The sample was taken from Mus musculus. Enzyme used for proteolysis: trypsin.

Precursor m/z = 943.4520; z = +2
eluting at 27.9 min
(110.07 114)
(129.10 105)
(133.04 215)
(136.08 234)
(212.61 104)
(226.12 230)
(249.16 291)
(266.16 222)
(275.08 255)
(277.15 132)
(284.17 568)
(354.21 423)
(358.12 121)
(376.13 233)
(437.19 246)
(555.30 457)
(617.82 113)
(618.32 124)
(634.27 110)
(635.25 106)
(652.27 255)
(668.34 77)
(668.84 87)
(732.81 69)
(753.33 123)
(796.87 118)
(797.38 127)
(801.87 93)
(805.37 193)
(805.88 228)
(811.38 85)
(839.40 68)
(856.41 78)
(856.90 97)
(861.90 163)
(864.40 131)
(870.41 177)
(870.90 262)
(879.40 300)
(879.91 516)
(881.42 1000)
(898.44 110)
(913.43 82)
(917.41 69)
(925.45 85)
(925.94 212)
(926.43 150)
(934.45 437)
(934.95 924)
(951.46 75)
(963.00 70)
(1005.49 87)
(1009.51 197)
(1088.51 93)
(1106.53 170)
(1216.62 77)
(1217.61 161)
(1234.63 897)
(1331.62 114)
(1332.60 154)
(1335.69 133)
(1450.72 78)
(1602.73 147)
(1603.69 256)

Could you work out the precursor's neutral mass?
In daltons, 1884.889, from (m/z − 1.00728) × 2.

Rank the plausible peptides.
YLC[+57.0215]NTPQKPNDRDHK, 99%

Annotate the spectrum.
mz,ion
881.42,y7+
934.95,precursor-NH3++
1234.63,y10+
284.17,y2+
555.30,y4+
934.45,precursor-H2O++
354.21,int. PQK
249.16,a2+
652.27,b5+
275.08,int. C[+57.0215]N
437.19,b3+
136.08,immonium Y
376.13,int. C[+57.0215]NT
226.12,int. PQ
805.88,y13++ M+1
266.16,y2-H2O+
133.04,immonium C(cam)
1009.51,y8+
805.37,y13++
870.41,b14++
861.90,y14++
1217.61,y10-NH3+
1602.73,b13+
1335.69,y11+
277.15,b2+
864.40,y7-NH3+
797.38,y13-NH3++ M+1
618.32,y10++ M+1
358.12,int. C[+57.0215]NT-H2O
796.87,y13-NH3++
110.07,immonium H
1331.62,b11+
617.82,y10++
634.27,b5-H2O+
635.25,b5-NH3+
129.10,y1-H2O+
801.87,b13++
1005.49,b8+
668.34,y11++
1216.62,y10-H2O+

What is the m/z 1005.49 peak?
m/z 1005.49: b8+, the first 8 residues (YLCNTPQK), charge 1+.

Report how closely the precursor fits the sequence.
The theoretical value, m/z 943.4523, yields a relative error of -0.3 ppm.

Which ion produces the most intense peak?
The signal at m/z 881.42 is annotated y7+: the last 7 residues (PNDRDHK), charge 1+.

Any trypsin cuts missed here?
1 (after R12).